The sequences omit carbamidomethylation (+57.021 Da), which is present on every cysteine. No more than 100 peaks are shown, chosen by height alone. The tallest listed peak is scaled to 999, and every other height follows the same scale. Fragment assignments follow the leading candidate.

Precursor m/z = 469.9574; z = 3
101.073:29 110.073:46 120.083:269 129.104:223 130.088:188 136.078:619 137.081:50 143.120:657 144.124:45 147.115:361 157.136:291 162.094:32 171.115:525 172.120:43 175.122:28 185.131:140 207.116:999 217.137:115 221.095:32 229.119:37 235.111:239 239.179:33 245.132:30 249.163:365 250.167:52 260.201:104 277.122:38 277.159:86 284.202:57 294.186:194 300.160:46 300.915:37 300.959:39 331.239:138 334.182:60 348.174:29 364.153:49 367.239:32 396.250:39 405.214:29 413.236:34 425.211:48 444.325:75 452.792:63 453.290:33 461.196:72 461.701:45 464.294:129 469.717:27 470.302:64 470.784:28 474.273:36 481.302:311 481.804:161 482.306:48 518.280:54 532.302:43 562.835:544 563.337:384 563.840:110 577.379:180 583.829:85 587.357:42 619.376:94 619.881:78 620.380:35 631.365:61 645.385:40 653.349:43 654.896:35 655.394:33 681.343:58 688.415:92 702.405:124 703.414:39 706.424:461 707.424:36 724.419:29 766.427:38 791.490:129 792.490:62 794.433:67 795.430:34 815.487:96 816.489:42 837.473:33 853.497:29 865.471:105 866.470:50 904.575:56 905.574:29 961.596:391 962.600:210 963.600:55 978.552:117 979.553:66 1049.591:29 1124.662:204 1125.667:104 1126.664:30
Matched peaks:
* 147.115 = y1
* 260.201 = y2
* 331.239 = y3
* 444.325 = y4
* 791.490 = y7
* 396.250 = y7^2
* 904.575 = y8
* 452.792 = y8^2
* 961.596 = y9
* 481.302 = y9^2
* 1124.662 = y10
* 562.835 = y10^2
* 619.376 = y11^2
* 654.896 = y12^2
* 171.115 = b2
* 284.202 = b3
* 129.104 = y1-H2O
* 130.088 = y1-NH3
* 143.120 = a2
* 157.136 = int AL-CO
* 185.131 = int AL
* 221.095 = int YG
* 249.163 = int LY-CO
* 277.159 = int LY
* 334.182 = int LYG
* 348.174 = int ID(-h2o)H
* 110.073 = imm. H
* 136.078 = imm. Y
* 137.081 = imm. Y isotope
* 144.124 = a2 isotope
* 172.120 = b2 isotope
* 250.167 = int LY-CO isotope
* 453.290 = y8^2 isotope
* 481.804 = y9^2 isotope
* 482.306 = y9^2 2nd isotope
* 563.337 = y10^2 isotope
* 563.840 = y10^2 2nd isotope
* 619.881 = y11^2 isotope
* 620.380 = y11^2 2nd isotope
* 655.394 = y12^2 isotope
* 792.490 = y7 isotope
* 905.574 = y8 isotope
* 962.600 = y9 isotope
* 963.600 = y9 2nd isotope
* 1125.667 = y10 isotope
* 1126.664 = y10 2nd isotope
Assignment: VALYGID(-h2o)HLIALK
Match confidence: strong, 85%
Chemical formula: C68H110N16O16; Backbone bonds with an ion: 10 of 12; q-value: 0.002; Precursor neutral mass: 1406.850 Da; Order taken from the database: D7-L9

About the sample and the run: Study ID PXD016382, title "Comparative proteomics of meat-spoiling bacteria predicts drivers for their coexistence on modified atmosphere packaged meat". Sample details: material: bacterial cells; medium: meat simulation medium; time: exponential growth phase. The protease here was trypsin. How were the spectra acquired? On Q Exactive HF-X, using HCD.